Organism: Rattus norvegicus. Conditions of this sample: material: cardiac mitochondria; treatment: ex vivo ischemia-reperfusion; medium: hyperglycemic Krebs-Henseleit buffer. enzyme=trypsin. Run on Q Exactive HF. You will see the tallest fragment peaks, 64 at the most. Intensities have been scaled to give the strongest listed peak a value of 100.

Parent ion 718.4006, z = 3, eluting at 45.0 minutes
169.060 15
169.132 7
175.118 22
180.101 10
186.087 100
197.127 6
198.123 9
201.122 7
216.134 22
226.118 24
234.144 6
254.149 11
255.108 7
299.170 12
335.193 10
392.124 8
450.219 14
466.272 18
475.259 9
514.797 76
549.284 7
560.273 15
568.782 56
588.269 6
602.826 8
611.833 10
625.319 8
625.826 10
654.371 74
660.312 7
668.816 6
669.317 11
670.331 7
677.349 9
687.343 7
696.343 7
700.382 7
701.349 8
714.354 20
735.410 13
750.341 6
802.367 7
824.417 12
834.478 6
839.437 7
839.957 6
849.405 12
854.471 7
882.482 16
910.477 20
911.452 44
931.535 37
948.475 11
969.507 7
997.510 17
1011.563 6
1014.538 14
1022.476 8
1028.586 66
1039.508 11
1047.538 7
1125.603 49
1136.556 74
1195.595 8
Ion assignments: y1 = 175.118, b2-NH3 = 255.108, y8^2 = 466.272, y4 = 475.259, y9^2 = 514.797, b11-H2O^2 = 602.826, b11^2 = 611.833, b6-H2O = 696.343, b6 = 714.354, y6 = 735.410, y7 = 834.478, b15^2 = 839.957, a8 = 882.482, b8 = 910.477, y8 = 931.535, a9 = 969.507, b9 = 997.510, y9-NH3 = 1011.563, y9 = 1028.586, b10 = 1125.603
Best match: DRPFPTPVSKPPVFLGKDR (0.99)
Modified residues: none
Elemental formula: C100H157N27O26
Calculated monoisotopic mass: 2152.1793 Da
Precursor mass error: +0.3 ppm
Bond coverage: 9 of 18
Measured neutral mass: 2152.180 Da
Stretches of unproven order: D1-T6, P7-V8, F14-L15, G16-D18